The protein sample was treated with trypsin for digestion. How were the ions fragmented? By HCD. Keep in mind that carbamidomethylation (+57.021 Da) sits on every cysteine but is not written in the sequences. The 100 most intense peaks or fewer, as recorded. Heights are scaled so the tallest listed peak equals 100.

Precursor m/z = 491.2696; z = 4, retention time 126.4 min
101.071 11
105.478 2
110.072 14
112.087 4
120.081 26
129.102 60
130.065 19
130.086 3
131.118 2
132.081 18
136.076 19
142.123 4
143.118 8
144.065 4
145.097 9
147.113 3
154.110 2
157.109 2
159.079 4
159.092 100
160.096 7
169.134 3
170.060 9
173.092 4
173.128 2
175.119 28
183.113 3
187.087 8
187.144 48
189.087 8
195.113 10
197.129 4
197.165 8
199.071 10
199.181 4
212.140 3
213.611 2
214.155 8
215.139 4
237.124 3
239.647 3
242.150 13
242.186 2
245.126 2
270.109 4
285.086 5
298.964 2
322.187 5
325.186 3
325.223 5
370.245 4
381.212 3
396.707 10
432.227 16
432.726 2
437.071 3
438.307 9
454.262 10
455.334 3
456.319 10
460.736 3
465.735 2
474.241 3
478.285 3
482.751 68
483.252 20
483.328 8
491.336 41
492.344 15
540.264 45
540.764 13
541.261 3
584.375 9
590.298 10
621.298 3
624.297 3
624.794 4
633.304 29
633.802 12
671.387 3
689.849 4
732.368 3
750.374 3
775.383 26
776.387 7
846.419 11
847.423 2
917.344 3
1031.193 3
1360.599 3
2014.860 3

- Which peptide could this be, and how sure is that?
  TIKLQIWDTAGQERFR - secure, 99%

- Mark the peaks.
  159.09 -> Imm-W | 482.75 -> y(8)^2 | 187.14 -> a(2) | 540.26 -> y(9)^2 | 633.30 -> y(10)^2 | 175.12 -> y(1) | 775.38 -> y(6)-NH3 | 120.08 -> Imm-F | 483.25 -> y(8)^2+i | 432.23 -> y(7)^2 | 242.15 -> internal LQ | 540.76 -> y(9)^2+i | 633.80 -> y(10)^2+i | 101.07 -> Imm-Q | 846.42 -> y(7)-NH3 | 396.71 -> y(6)^2 | 456.32 -> b(4) | 590.30 -> y(4)-NH3 | 145.10 -> internal TA-CO | 438.31 -> b(4)-H2O | 584.38 -> b(5) | 483.33 -> internal IKLQ | 214.16 -> internal LQ-CO | 776.39 -> y(6)-NH3+i | 160.10 -> Imm-W+i | 322.19 -> y(2) | 325.22 -> b(3)-H2O | 173.09 -> internal TA | 624.79 -> y(10)-NH3^2 | 112.09 -> Imm-R-NH3 | 197.13 -> b(2)-H2O | 370.25 -> internal KLQ | 215.14 -> b(2) | 689.85 -> y(11)^2 | 541.26 -> y(9)^2+2i | 474.24 -> y(8)-NH3^2 | 624.30 -> y(10)-H2O^2 | 478.29 -> y(3) | 239.65 -> y(3)^2 | 847.42 -> y(7)-NH3+i | 432.73 -> y(7)^2+i | 242.19 -> internal IK | 157.11 -> y(1)-H2O

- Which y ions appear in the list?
  y1, y2, y3, y6, y7, y8, y9, y10 and y11.